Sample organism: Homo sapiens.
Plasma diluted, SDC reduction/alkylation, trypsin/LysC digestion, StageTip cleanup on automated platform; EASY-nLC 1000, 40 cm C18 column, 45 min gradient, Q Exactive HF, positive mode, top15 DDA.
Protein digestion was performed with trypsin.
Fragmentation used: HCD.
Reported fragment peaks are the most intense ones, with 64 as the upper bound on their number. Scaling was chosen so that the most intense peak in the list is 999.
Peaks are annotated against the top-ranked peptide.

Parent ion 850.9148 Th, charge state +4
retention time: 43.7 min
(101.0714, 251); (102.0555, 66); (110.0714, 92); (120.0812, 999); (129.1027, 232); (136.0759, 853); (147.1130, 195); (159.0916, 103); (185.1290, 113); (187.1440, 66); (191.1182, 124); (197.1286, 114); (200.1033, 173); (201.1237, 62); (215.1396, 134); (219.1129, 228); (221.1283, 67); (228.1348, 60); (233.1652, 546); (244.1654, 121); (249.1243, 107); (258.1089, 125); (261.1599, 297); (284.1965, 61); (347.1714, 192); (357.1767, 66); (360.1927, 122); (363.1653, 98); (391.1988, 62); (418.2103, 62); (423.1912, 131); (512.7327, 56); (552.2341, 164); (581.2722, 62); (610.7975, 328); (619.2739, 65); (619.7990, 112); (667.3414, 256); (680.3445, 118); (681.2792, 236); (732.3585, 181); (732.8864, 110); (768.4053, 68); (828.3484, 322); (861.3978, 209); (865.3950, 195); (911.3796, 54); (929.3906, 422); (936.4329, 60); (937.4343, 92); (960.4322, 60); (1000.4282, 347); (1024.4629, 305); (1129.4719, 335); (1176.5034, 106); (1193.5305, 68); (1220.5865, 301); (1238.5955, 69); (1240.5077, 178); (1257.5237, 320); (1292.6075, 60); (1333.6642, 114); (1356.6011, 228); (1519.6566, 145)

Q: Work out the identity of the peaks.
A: y1 +K 147.1130, y3 +M(ox)E 423.1912, y4 +E 552.2341, y5 +E 681.2792, y6 +F 828.3484, y7 +T 929.3906, y8 +A 1000.4282, y9 +E 1129.4719, y10 +Q 1257.5237, y11 +V 1356.6011, y12 +Y 1519.6566, b2 +FI 261.1599, b5 +EDN 619.2739, b6 +I 732.3585, b7 +E 861.3978, b8 +Y 1024.4629, b10 +IT 1238.5955, y1-H2O 129.1027, y7-CH4SO 865.3950, y7-H2O 911.3796, y8-CH4SO 936.4329, y10-CH4SO 1193.5305, y10-NH3 1240.5077, y11-CH4SO 1292.6075, y16-NH3²⁺ 960.4322, b10-H2O 1220.5865, b11-H2O 1333.6642, a2 233.1652, internal IA 185.1290, internal IT-CO 187.1440, internal AF-CO 191.1182, internal IT-H2O 197.1286, internal AQ 200.1033, internal IT 215.1396, internal AF 219.1129, internal TF-CO 221.1283, internal NI 228.1348, internal TF 249.1243, internal QE 258.1089, internal FAQ 347.1714, internal NIE 357.1767, internal AQY 363.1653, internal QYV 391.1988, internal AFAQ 418.2103, imm Q 101.0714, imm E 102.0555, imm F 120.0812, imm Y 136.0759

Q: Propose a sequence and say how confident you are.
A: FIEDNIEYITIIAFAQYVQEATFEEM(ox)EK
Match confidence: 99%

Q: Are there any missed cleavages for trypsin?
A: No.